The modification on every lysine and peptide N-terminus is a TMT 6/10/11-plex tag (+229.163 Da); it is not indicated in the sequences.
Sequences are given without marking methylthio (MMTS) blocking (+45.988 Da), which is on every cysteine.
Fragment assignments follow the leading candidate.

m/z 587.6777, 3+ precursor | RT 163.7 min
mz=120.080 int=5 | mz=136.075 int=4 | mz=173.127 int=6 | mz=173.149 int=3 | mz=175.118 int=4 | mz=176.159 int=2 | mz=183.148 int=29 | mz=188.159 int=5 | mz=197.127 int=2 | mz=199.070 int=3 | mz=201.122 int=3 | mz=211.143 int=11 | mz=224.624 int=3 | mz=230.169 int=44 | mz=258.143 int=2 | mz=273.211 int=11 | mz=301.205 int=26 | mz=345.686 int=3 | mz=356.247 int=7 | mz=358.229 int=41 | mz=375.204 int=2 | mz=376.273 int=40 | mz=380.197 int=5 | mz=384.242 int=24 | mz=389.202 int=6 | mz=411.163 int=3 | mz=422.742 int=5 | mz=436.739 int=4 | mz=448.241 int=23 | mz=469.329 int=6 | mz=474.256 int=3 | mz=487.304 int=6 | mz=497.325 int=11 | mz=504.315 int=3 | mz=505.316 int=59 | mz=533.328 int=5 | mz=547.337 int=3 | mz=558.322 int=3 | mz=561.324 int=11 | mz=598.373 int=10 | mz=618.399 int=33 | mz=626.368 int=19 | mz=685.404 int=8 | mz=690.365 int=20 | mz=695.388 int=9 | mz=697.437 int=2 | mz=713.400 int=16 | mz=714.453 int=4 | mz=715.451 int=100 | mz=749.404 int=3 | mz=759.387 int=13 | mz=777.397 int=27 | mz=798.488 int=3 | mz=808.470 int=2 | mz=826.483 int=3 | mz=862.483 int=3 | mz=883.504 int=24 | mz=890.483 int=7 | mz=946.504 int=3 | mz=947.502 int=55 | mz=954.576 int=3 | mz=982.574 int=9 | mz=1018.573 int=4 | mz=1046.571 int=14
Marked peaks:
* 376.273 = y1 +K
* 505.316 = y2 +E
* 618.399 = y3 +L
* 715.451 = y4 +P
* 358.229 = y4++
* 301.205 = b1 +A
* 448.241 = b2 +M(+15.99)
* 561.324 = b3 +L
* 690.365 = b4 +E
* 777.397 = b5 +S
* 890.483 = b6 +I
* 947.502 = b7 +G
* 1046.571 = b8 +V
* 487.304 = y2-H2O
* 697.437 = y4-H2O
* 384.242 = b2-CH4SO
* 497.325 = b3-CH4SO
* 626.368 = b4-CH4SO
* 713.400 = b5-CH4SO
* 759.387 = b5-H2O
* 826.483 = b6-CH4SO
* 883.504 = b7-CH4SO
* 982.574 = b8-CH4SO
* 273.211 = a1
* 533.328 = a3
* 749.404 = a5
* 862.483 = a6
* 1018.573 = a8
* 173.127 = int. SI-CO
* 183.148 = int. PL-CO
* 197.127 = int. VP
* 201.122 = int. SI
* 211.143 = int. PL
* 258.143 = int. SIG
* 230.169 = whole tag
Top candidate: AM(+15.99)LESIGVPLEK (0.99)
Modified residues: oxidation on M2
Molecular formula: C73[13C]8H139N15[15N]2O23S
Precursor error: -2.7 ppm
Share of listed intensity explained: 85%
Bonds covered: 11 of 11
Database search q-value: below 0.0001
Precursor neutral mass: 1760.011 Da
Residues whose order the peaks leave open: none

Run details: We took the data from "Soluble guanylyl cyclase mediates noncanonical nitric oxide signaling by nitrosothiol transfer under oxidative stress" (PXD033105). Species in the dataset: Mus musculus and Rattus norvegicus. Proteins were subjected to digestion with trypsin. Instrument used: Q Exactive HF.